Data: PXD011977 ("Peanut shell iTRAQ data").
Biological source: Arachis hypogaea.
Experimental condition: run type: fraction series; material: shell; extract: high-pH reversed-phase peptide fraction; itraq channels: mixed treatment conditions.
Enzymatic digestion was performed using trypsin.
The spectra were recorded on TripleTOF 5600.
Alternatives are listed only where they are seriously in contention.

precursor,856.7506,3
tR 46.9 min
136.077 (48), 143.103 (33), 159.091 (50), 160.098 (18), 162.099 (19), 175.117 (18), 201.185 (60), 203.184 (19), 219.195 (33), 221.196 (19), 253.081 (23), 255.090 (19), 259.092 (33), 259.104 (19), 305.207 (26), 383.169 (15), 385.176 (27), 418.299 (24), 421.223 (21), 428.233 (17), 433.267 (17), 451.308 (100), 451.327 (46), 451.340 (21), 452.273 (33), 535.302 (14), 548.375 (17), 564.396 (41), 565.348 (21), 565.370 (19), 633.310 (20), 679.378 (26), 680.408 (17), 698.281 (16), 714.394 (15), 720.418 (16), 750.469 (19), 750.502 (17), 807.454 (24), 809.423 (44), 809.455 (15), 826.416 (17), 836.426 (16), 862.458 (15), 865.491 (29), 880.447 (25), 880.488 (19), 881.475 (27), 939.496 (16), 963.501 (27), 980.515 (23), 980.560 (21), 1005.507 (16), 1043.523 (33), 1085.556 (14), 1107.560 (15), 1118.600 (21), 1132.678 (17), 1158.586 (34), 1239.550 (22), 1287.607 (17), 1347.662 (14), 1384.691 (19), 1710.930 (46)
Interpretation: [+304.2054]-FLDEAYDEDDADDWLK[+304.2054]
ID confidence: 99%
Modifications: an iTRAQ 8-plex tag on the N-terminus and an iTRAQ 8-plex tag on K16; Calculated monoisotopic mass: 2567.2165 Da; Precursor mass error: +5.2 ppm; Residues the ladder does not order: D3-E4, D7-E8, D9-A11
Ions assigned:
- y1, 451.308
- y2, 564.396
- y3, 750.469
- y4, 865.491
- y5, 980.515
- b1, 452.273
- b2, 565.370
- b4, 809.423
- b5, 880.488
- b6, 1043.523
- b8, 1287.607
- y5-NH3, 963.501
- b5-H2O, 862.458
- immonium Y, 136.077
- immonium W, 159.091
- intact tag, 305.207